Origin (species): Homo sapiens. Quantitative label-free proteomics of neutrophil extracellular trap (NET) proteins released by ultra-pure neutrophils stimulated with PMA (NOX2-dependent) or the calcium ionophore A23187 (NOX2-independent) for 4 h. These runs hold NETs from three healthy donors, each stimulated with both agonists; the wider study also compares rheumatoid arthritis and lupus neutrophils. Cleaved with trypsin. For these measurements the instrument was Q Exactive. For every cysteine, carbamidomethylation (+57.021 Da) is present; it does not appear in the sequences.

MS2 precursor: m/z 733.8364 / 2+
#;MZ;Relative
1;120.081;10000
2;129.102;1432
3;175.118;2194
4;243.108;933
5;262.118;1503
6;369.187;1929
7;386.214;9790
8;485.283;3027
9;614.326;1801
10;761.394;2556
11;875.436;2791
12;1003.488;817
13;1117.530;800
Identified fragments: y1 = 175.118 | y3 = 386.214 | y4 = 485.283 | y5 = 614.326 | y6 = 761.394 | y7 = 875.436 | y8 = 1003.488 | y9 = 1117.530 | y3-NH3 = 369.187 | internal NQ = 243.108 | internal FN = 262.118 | imm. F = 120.081
Peptide matches:
1) SDFNQNFEVPNR - 99%
Elemental formula: C63H91N19O22
Error: -0.2 ppm
Matched intensity: 96%
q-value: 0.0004
Taxon: Homo sapiens
Neutral mass: 1465.658 Da
Cleavage: one end was not made by the enzyme